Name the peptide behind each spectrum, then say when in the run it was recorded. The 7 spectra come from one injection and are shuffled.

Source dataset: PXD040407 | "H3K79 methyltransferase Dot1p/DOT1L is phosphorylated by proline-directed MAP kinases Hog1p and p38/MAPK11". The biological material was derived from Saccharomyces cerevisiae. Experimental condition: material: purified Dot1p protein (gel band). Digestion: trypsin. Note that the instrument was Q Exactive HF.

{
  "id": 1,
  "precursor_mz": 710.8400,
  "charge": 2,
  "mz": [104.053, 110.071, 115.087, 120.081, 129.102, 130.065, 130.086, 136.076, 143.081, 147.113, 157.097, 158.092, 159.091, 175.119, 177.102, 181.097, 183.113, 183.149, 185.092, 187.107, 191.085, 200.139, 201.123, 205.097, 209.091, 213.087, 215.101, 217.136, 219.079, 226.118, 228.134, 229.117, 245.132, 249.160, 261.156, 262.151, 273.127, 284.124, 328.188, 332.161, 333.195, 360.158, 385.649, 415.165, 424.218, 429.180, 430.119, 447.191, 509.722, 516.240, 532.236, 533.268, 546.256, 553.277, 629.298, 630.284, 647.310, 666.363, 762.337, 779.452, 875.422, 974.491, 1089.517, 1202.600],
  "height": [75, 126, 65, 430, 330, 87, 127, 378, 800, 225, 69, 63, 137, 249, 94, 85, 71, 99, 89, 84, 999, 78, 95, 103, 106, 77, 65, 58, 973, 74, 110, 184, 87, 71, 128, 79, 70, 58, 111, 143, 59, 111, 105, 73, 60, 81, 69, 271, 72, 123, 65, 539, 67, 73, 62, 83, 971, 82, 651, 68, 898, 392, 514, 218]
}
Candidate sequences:
1. SMLDVLDNPSSSR, secure
Peak annotations:
m/z 104.05: imm(M)
m/z 157.10: int PS-CO
m/z 158.09: y1-NH3
m/z 175.12: y1
m/z 185.09: int PS
m/z 187.11: int DV-CO
m/z 191.09: a2
m/z 201.12: int LD-CO
m/z 215.10: int DV
m/z 217.14: int ML-CO
m/z 219.08: b2
m/z 229.12: int LD
m/z 245.13: int ML
m/z 262.15: y2
m/z 328.19: int LDV
m/z 332.16: b3
m/z 360.16: int MLD
m/z 429.18: b4-H2O
m/z 447.19: b4
m/z 516.24: y5-NH3
m/z 533.27: y5
m/z 546.26: b5
m/z 629.30: y6-H2O
m/z 630.28: y6-NH3
m/z 647.31: y6
m/z 762.34: y7
m/z 875.42: y8
m/z 974.49: y9
m/z 1089.52: y10
m/z 1202.60: y11
RT: 33.9 min

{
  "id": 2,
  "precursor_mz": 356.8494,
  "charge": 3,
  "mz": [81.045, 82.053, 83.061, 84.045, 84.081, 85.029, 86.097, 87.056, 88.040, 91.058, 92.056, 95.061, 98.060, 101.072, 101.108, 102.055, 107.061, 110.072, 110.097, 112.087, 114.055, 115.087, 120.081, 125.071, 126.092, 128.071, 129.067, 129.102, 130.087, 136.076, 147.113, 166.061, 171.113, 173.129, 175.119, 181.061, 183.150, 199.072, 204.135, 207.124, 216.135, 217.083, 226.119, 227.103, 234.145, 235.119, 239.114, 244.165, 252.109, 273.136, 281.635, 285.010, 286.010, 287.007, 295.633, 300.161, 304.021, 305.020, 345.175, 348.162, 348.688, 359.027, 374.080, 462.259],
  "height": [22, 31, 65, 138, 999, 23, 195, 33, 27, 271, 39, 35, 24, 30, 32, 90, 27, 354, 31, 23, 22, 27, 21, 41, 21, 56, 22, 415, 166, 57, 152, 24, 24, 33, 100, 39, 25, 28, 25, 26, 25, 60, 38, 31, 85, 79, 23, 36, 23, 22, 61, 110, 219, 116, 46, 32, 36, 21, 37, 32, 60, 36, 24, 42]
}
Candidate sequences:
1. KDEPHVESK, secure
Peak annotations:
m/z 84.05: imm(E-H2O)
m/z 84.08: imm(K-NH3)
m/z 88.04: imm(D)
m/z 101.11: a1
m/z 102.06: imm(E)
m/z 110.07: imm(H)
m/z 114.06: b2-NH3++
m/z 129.10: y1-H2O
m/z 130.09: y1-NH3
m/z 147.11: y1
m/z 216.14: a2
m/z 226.12: b2-H2O
m/z 227.10: b2-NH3
m/z 234.15: y2
m/z 295.63: b5-NH3++
m/z 300.16: y5++
m/z 345.18: a3
m/z 348.69: y6++
m/z 462.26: y4
RT: 16.6 min

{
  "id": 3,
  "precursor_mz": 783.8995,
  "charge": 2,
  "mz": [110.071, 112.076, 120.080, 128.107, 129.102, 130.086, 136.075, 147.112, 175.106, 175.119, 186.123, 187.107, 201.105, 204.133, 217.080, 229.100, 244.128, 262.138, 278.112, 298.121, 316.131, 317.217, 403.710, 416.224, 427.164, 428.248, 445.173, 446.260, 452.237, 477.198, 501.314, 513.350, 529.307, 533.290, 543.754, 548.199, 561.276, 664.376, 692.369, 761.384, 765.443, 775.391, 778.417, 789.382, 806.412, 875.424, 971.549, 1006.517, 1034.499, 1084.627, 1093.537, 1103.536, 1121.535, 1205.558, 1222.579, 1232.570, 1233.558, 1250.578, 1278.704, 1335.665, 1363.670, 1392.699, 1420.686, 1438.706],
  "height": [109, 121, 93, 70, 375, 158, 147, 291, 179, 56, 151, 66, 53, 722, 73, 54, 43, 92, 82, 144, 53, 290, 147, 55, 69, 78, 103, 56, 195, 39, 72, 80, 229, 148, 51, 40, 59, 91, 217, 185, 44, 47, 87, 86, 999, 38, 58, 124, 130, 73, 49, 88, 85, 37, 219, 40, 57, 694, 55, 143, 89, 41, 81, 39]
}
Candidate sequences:
1. RSTAIYNPMSEIGK, secure
Peak annotations:
m/z 129.10: y1-H2O
m/z 130.09: y1-NH3
m/z 136.08: imm(Y)
m/z 147.11: y1
m/z 186.12: y2-H2O
m/z 187.11: y2-NH3
m/z 201.11: int PM-CO
m/z 204.13: y2
m/z 217.08: int SE
m/z 229.10: int PM
m/z 278.11: int YN
m/z 298.12: int PMS-H2O
m/z 316.13: int PMS
m/z 317.22: y3
m/z 403.71: b7++
m/z 416.22: b4
m/z 428.25: y4-H2O
m/z 445.17: int PMSE
m/z 446.26: y4
m/z 452.24: b8++
m/z 501.31: a5
m/z 529.31: b5
m/z 533.29: y5
m/z 561.28: b10++
m/z 664.38: a6
m/z 692.37: b6
m/z 761.38: y7
m/z 775.39: prec-NH3++
m/z 778.42: a7
m/z 789.38: b7-NH3
m/z 806.41: b7
m/z 875.42: y8
m/z 1034.50: b9
m/z 1093.54: a10
m/z 1103.54: b10-H2O
m/z 1121.54: b10
m/z 1222.58: a11
m/z 1232.57: b11-H2O
m/z 1233.56: b11-NH3
m/z 1250.58: b11
m/z 1335.67: a12
m/z 1363.67: b12
m/z 1420.69: b13
RT: 30.3 min

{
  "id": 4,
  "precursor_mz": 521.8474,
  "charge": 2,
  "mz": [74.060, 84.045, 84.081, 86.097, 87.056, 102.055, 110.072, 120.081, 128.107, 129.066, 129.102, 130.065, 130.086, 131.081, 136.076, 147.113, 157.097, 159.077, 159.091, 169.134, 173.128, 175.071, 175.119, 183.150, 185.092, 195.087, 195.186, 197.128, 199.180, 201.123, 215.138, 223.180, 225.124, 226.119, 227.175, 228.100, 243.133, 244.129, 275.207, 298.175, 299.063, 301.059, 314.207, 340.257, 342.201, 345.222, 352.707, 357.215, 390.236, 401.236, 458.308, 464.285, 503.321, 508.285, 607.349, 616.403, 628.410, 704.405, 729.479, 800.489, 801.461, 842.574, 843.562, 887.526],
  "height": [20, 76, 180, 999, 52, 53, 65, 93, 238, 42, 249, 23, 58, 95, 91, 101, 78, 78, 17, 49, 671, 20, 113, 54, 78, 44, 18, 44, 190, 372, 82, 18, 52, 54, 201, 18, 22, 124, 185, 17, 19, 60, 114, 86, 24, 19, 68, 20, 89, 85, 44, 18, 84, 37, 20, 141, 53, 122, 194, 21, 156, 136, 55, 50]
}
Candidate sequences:
1. SIILLIDKK, secure
Peak annotations:
m/z 84.08: imm(K-NH3)
m/z 86.10: imm(L/I)
m/z 129.10: y1-H2O
m/z 130.09: y1-NH3
m/z 147.11: y1
m/z 173.13: a2
m/z 199.18: int II-CO
m/z 201.12: b2
m/z 227.18: int II
m/z 244.13: int DK
m/z 275.21: y2
m/z 314.21: b3
m/z 340.26: int IIL
m/z 342.20: int LID
m/z 357.22: int IDK
m/z 390.24: y3
m/z 503.32: y4
m/z 616.40: y5
m/z 729.48: y6
m/z 842.57: y7
RT: 32.3 min

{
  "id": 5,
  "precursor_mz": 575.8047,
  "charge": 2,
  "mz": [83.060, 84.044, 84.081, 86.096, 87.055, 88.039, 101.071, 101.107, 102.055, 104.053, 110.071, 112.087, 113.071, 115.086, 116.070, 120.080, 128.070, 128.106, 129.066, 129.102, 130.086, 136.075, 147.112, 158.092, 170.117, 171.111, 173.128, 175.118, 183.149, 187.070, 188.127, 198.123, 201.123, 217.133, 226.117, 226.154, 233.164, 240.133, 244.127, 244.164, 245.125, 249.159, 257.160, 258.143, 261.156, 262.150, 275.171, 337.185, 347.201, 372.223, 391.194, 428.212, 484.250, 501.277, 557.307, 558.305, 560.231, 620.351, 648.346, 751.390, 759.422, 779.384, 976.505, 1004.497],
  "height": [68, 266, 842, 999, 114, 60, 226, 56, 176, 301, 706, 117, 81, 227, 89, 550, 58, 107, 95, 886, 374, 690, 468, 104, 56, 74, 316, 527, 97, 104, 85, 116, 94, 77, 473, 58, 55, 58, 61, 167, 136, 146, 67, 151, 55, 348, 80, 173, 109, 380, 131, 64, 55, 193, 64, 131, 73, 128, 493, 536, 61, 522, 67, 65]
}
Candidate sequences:
1. RSSAVFMPQK, secure
Peak annotations:
m/z 84.04: imm(Q-NH3)
m/z 84.08: imm(K-NH3)
m/z 101.07: imm(Q)
m/z 101.11: imm(K)
m/z 104.05: imm(M)
m/z 112.09: imm(R-NH3)
m/z 120.08: imm(F)
m/z 129.10: y1-H2O
m/z 130.09: y1-NH3
m/z 147.11: y1
m/z 257.16: y2-H2O
m/z 258.14: y2-NH3
m/z 275.17: y2
m/z 372.22: y3
m/z 484.25: b5-NH3
m/z 501.28: b5
m/z 620.35: a6
m/z 648.35: b6
m/z 751.39: a7
m/z 779.38: b7
m/z 976.51: a9
m/z 1004.50: b9
RT: 24.7 min

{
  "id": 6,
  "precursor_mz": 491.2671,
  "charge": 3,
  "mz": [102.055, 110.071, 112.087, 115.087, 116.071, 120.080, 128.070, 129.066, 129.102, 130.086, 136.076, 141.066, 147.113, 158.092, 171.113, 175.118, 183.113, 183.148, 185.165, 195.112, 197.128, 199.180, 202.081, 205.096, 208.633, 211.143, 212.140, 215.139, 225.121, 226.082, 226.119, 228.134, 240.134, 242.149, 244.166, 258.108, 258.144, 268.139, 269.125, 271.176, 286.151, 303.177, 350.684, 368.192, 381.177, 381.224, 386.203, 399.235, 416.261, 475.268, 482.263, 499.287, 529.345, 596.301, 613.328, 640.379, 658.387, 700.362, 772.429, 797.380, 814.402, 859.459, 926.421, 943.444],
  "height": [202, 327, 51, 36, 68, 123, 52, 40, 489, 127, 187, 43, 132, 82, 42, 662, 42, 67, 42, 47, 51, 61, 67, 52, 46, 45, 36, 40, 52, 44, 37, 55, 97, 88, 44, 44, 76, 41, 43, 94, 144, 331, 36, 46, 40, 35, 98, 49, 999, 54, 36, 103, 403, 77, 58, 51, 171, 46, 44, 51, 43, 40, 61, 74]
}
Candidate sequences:
1. KEQLNSNEIIQR, secure
Peak annotations:
m/z 102.06: imm(E)
m/z 112.09: imm(R-NH3)
m/z 158.09: y1-NH3
m/z 175.12: y1
m/z 202.08: int NS
m/z 208.63: y3++
m/z 228.13: int LN
m/z 240.13: b2-H2O
m/z 242.15: int QL
m/z 258.11: int EQ
m/z 258.14: b2
m/z 286.15: y2-NH3
m/z 303.18: y2
m/z 350.68: b6++
m/z 368.19: b3-H2O
m/z 386.20: b3
m/z 399.24: y3-NH3
m/z 416.26: y3
m/z 482.26: b4-NH3
m/z 499.29: b4
m/z 529.35: y4
m/z 596.30: b5-NH3
m/z 613.33: b5
m/z 640.38: y5-H2O
m/z 658.39: y5
m/z 700.36: b6
m/z 772.43: y6
m/z 797.38: b7-NH3
m/z 814.40: b7
m/z 859.46: y7
m/z 926.42: b8-NH3
m/z 943.44: b8
RT: 24.7 min

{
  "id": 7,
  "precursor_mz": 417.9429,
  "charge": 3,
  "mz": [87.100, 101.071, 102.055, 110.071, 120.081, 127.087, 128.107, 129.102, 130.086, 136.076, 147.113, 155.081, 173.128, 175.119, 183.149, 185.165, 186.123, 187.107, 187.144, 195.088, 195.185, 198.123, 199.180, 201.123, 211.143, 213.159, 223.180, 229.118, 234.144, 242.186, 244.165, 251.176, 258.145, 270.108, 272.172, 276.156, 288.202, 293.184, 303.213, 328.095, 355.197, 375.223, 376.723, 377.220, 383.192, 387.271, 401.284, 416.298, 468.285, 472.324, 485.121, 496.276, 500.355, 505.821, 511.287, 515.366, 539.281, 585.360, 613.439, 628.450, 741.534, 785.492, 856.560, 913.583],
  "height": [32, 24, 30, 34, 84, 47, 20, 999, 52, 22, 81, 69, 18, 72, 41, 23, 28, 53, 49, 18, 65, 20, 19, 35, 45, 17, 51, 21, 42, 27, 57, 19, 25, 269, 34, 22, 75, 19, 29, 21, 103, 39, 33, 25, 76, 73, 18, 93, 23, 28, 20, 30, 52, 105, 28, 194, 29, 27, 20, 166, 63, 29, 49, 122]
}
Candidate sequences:
1. IKPGDILVIRK, secure
Peak annotations:
m/z 129.10: y1-H2O
m/z 130.09: y1-NH3
m/z 147.11: y1
m/z 242.19: b2
m/z 270.11: int PGD
m/z 303.21: y2
m/z 383.19: int PGDI
m/z 416.30: y3
m/z 496.28: int PGDIL
m/z 505.82: y9++
m/z 511.29: b5
m/z 515.37: y4
m/z 628.45: y5
m/z 741.53: y6
m/z 856.56: y7
m/z 913.58: y8
RT: 29.4 min